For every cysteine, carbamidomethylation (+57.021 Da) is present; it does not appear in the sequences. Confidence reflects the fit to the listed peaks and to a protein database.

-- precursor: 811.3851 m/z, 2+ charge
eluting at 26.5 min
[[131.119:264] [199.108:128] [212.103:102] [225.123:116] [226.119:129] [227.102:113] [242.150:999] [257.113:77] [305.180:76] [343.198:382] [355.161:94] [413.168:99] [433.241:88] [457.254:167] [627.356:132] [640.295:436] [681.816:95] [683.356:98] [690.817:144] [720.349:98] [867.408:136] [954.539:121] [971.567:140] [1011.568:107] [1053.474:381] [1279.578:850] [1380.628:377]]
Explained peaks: 305.180 (y3 +ASK), 433.241 (y4 +Q), 720.349 (y7 +SAE), 1279.578 (y12), 640.295 (y12++), 1380.628 (y13 +T), 690.817 (y13++), 242.150 (b2 +IQ), 343.198 (b3 +T), 681.816 (y13-H2O++), 225.123 (b2-NH3), 199.108 (internal-TP), 227.102 (internal-PE), 413.168 (internal-PEGE)
Best hit: IQTPEGEFSAEQASK
Confidence in the match: almost certain, 99%
Mods: none
Calculated monoisotopic mass: 1620.7631 Da
Precursor error: -4.6 ppm
Share of listed intensity explained: 67%
Cleavages seen: 5 of 14
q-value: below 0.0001
Protein's organism: Caulobacter vibrioides
Precursor neutral mass: 1620.756 Da
Stretches of unproven order: I1-Q2, P4-F8, S9-E11, A13-K15

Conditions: Organism: Caulobacter vibrioides. Conditions of this sample: strain: NA1000 derivative; material: cells; extract: anti-FLAG co-immunoprecipitation after formaldehyde crosslinking. Protein cleavage by trypsin. The fragmentation method was HCD, and the measurements were made on Q Exactive Plus.